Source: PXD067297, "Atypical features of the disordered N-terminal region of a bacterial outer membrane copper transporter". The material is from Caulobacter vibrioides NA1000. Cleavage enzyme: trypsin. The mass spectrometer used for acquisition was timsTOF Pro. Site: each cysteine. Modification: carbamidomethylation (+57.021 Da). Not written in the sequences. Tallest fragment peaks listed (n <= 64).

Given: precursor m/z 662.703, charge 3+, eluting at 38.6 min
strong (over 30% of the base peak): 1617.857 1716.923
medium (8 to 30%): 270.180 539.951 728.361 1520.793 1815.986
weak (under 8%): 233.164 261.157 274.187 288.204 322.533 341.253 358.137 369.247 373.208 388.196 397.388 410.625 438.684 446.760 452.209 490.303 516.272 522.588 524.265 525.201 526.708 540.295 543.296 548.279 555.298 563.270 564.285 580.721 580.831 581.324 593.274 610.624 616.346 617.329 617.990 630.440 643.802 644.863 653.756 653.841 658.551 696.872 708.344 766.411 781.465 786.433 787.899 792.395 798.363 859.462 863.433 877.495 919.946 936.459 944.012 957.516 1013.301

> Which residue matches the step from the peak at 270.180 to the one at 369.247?
Here the gap is 99.067, a match for valine (V) with its residue mass of 99.068.

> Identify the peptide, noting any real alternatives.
{"VAVVPTMGALHEGHLSLVR": "high, 99%"}

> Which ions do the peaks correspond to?
274.19: y2
781.47: y7
580.83: y10^2
616.35: y11^2
644.86: y12^2
1520.79: y14
1617.86: y15
1716.92: y16
1815.99: y17
944.01: y18^2
270.18: b3
369.25: b4
341.25: a4